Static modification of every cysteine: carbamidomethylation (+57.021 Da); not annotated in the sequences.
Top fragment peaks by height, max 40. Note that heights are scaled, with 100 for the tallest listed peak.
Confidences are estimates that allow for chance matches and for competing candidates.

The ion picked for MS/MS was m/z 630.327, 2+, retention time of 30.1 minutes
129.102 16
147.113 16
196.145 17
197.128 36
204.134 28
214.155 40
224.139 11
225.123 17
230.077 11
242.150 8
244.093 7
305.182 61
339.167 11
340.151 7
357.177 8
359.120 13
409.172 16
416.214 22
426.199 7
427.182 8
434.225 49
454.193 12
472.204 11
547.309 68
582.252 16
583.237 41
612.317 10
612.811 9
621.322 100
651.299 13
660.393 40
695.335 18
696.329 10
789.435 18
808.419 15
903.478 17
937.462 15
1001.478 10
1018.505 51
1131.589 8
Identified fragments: 147.113 (y1 +K), 204.134 (y2 +G), 305.182 (y3 +T), 434.225 (y4 +E), 547.309 (y5 +I), 660.393 (y6 +I), 789.435 (y7 +E), 903.478 (y8 +N), 1018.505 (y9 +D), 1131.589 (y10 +L), 242.150 (b2 +QL), 357.177 (b3 +D), 129.102 (y1-H2O), 416.214 (y4-H2O), 1001.478 (y9-NH3), 224.139 (b2-H2O), 225.123 (b2-NH3), 339.167 (b3-H2O), 340.151 (b3-NH3), 454.193 (b4-NH3), 582.252 (b5-H2O), 583.237 (b5-NH3), 695.335 (b6-H2O), 808.419 (b7-H2O), 937.462 (b8-H2O), 214.155 (a2), 621.322 (precursor-H2O^2+), 230.077 (internal DN), 244.093 (internal NE), 359.120 (internal DNE), 472.204 (internal LDNE)
Rank 1: QLDNEIIETGK (high, 99%)
Theoretical neutral mass: 1258.6405 Da; Backbone bonds with an ion: 10 of 10; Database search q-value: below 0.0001; From protein: Ribonuclease Y (rny, A0A2M8TSH2); Protein positions: 286-296; Protein's organism: Prevotella intermedia; Neutral mass: 1258.639 Da; Order not fixed by the main ion series: none

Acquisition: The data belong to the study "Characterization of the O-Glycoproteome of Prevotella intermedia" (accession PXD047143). The sample material stems from Prevotella intermedia ATCC 25611 = DSM 20706. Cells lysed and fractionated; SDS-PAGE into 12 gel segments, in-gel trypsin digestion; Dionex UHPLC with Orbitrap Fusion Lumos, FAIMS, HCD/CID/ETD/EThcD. Sample conditions: strain: ATCC 25611. The protein sample was treated with trypsin for digestion. The measurements were made on Orbitrap Fusion Lumos.